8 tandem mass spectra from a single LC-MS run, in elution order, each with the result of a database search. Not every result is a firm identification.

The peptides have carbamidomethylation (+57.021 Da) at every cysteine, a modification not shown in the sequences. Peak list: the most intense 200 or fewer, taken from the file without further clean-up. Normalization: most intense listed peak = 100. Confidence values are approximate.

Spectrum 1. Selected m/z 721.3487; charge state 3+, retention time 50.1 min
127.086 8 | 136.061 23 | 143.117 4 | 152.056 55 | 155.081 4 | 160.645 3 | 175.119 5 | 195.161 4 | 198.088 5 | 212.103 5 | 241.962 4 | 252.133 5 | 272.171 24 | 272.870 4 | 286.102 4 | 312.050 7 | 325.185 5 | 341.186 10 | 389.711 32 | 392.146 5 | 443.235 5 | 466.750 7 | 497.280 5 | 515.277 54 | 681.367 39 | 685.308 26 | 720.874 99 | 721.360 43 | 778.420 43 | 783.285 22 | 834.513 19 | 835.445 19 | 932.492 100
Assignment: LPNLSS(ph)PSAEGPPGPPSGPAPR
Estimated probability: 0.60
Alternatives: LPNLS(ph)SPSAEGPPGPPSGPAPR 0.20; LPNLSSPS(ph)AEGPPGPPSGPAPR 0.10
Annotation, taking the likeliest candidate:
127.086 internal-GP-CO
155.081 internal-GP
175.119 y1
212.103 internal-PN
252.133 internal-GPP
272.171 y2
325.185 b3
341.186 y7^2
389.711 y8^2
466.750 y10^2
497.280 y5
515.277 y11^2
681.367 y7
778.420 y8
835.445 y9
932.492 y10

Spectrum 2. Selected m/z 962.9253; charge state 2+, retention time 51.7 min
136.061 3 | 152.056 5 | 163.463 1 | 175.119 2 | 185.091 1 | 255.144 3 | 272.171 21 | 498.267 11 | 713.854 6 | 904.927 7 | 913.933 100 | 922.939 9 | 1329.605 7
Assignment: (ac)-AATDLERFS(ph)NAEPEPR
Estimated probability: 0.85
PTMs: acetylation on the N-terminus and phosphorylation on S9 | Share of listed intensity explained: 86%
Annotation:
175.119 y1
185.091 b2
255.144 y2-NH3
272.171 y2
498.267 y4
713.854 y12-H3PO4^2
913.933 prec-H3PO4^2
1329.605 b12-H3PO4

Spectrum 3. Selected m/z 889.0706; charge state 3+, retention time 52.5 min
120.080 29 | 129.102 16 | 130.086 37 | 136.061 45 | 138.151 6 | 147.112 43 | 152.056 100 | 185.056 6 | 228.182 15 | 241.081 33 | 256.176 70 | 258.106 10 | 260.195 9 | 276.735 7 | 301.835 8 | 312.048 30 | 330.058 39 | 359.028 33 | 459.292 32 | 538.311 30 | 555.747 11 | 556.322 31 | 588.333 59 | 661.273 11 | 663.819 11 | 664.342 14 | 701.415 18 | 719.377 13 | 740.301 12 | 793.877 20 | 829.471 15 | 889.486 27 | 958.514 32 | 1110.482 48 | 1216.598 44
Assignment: RVPGQGS(ph)SEDDLQEEEQIEQAIK
Estimated probability: 0.60
Alternatives: RVPGQGSS(ph)EDDLQEEEQIEQAIK 0.40
Annotation, taking the likeliest candidate:
120.080 b2-NH3^2
129.102 y1-H2O
130.086 y1-NH3
147.112 y1
228.182 a2
256.176 b2
258.106 internal-QE
260.195 y2
459.292 y4
538.311 b5
555.747 b11-H3PO4^2
588.333 y5
661.273 b12^2
663.819 y11-H2O^2
664.342 b7-H3PO4
701.415 y6
829.471 y7
958.514 y8
1110.482 b11-H3PO4
1216.598 y10

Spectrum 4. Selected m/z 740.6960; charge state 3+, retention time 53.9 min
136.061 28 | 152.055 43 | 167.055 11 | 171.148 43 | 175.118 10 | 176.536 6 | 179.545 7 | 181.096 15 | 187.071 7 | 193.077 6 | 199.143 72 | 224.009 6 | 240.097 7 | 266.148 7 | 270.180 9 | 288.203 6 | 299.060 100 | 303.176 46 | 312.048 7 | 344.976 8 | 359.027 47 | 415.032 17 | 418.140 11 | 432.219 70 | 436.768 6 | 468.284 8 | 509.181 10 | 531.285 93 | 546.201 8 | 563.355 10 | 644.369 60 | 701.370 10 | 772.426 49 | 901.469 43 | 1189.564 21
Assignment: VVAPTISS(ph)PVCQEQLVEAGR
Estimated probability: 0.70
Alternatives: VVAPTIS(ph)SPVCQEQLVEAGR 0.20; VVAPT(ph)ISSPVCQEQLVEAGR 0.05
Annotation, taking the likeliest candidate:
171.148 a2
175.118 y1
199.143 b2
266.148 y5^2
270.180 b3
303.176 y3
418.140 internal-CQE
432.219 y4
468.284 b5
531.285 y5
563.355 b6-H2O
644.369 y6
772.426 y7
901.469 y8
1189.564 y10

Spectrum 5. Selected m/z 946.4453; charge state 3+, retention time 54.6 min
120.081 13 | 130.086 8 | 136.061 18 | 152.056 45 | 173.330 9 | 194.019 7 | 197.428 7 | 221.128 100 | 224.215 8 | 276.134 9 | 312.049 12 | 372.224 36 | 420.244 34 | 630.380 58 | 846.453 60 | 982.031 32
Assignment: TFQEDSS(ph)PVVHQSLQEVSEPLTATK
Estimated probability: 0.40
Alternatives: TFQEDS(ph)SPVVHQSLQEVSEPLTATK 0.10; T(ph)FQEDSSPVVHQSLQEVSEPLTATK 0.10
Annotation, taking the likeliest candidate:
120.081 F immonium
130.086 y1-NH3
221.128 a2
276.134 internal-FQ
420.244 y4
630.380 y6
846.453 y8
982.031 y18^2

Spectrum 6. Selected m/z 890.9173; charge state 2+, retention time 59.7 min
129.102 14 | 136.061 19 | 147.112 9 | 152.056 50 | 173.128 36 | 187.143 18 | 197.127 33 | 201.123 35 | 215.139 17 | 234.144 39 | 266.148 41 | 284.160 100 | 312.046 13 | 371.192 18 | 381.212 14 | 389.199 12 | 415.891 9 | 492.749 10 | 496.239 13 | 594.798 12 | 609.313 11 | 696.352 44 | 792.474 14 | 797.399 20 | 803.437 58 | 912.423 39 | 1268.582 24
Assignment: ITSLS(ph)SSLDTSLDFSK
Estimated probability: 0.50
Alternatives: ITSLSS(ph)SLDTSLDFSK 0.30; ITSLSSS(ph)LDTSLDFSK 0.15
Annotation, taking the likeliest candidate:
129.102 y1-H2O
147.112 y1
173.128 internal-SL-CO
187.143 a2
197.127 b2-H2O
201.123 internal-SL
215.139 b2
234.144 y2
284.160 b3-H2O
381.212 y3
496.239 y4
609.313 y5
696.352 y6
797.399 y7
912.423 y8
1268.582 y12-H3PO4

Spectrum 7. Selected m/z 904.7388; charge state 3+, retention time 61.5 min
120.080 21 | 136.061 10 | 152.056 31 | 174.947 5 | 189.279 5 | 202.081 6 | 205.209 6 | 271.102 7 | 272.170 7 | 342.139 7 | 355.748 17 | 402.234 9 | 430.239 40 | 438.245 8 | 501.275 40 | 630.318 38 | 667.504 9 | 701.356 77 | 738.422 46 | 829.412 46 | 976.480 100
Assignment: SNS(ph)APLIHGLSDTS(ph)PVFQAEAPSAR
Estimated probability: 0.30
Alternatives: SNSAPLIHGLS(ph)DTS(ph)PVFQAEAPSAR 0.15; SNSAPLIHGLSDT(ph)S(ph)PVFQAEAPSAR 0.15; S(ph)NSAPLIHGLSDTS(ph)PVFQAEAPSAR 0.10
Annotation, taking the likeliest candidate:
120.080 F immonium
202.081 b2
271.102 b3-H3PO4
342.139 b4-H3PO4
430.239 y4
501.275 y5
630.318 y6
701.356 y7
829.412 y8
976.480 y9

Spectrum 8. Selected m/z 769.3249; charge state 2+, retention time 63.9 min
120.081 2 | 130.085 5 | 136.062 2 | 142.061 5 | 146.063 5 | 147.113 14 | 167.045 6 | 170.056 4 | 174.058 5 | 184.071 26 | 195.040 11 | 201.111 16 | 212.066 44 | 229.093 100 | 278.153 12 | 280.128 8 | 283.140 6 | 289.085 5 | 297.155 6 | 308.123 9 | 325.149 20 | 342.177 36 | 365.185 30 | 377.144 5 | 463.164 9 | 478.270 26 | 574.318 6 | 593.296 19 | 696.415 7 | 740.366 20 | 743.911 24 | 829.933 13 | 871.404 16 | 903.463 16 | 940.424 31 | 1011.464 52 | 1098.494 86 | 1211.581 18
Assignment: NNLSAS(ph)MFDLSMK
Estimated probability: 0.99
PTMs: phosphorylation on S6 | Share of listed intensity explained: 73%
Annotation:
120.081 F immonium
130.085 y1-NH3
147.113 y1
212.066 b2-NH3
229.093 b2
278.153 y2
325.149 b3-NH3
342.177 b3
365.185 y3
478.270 y4
593.296 y5
740.366 y6
871.404 y7
940.424 y8-H3PO4
1011.464 y9-H3PO4
1098.494 y10-H3PO4
1211.581 y11-H3PO4

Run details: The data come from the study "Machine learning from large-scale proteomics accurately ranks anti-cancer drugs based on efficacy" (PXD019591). Sample: Homo sapiens. Conditions of this sample: material: cancer cell line. Protease for the digest: trypsin. Which instrument? Q Exactive Plus.